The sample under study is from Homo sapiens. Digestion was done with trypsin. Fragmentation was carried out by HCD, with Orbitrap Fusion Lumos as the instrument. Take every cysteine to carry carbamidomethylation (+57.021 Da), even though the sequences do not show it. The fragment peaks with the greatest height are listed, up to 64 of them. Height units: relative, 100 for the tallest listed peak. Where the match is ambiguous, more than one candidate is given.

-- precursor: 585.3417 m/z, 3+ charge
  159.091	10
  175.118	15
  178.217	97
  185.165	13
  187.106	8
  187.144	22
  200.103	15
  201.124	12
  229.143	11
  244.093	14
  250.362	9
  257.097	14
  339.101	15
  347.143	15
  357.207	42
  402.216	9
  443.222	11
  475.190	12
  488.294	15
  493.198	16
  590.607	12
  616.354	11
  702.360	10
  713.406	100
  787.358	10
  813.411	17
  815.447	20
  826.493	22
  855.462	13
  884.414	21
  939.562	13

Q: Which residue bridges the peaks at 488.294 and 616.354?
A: The observed gap, 128.060, agrees with the residue mass of glutamine (Q), 128.059.

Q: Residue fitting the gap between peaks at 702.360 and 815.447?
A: A difference of 113.087 is observed; it matches leucine or isoleucine (L/I), residue mass 113.084.

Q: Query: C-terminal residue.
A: Arginine, R.

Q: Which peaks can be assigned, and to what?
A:
  175.12 y(1) +R
  488.29 y(3) +AK(+114.04)
  616.35 y(4) +Q
  713.41 y(5) +P
  357.21 y(5) 2+
  826.49 y(6) +L
  939.56 y(7) +L
  200.10 b(2) +AQ
  702.36 b(6)
  815.45 b(7) +L
  443.22 b(4)-NH3

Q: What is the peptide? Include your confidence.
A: AQFLQNLLLPQAK(+114.04)R
Posterior probability: 99%
Runners-up: nothing close

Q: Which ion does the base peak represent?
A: The ion y(5) accounts for m/z 713.406: the last 5 residues (PQAKR), charge 1+.

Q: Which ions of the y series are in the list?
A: y1, y3, y4, y5, y6 and y7.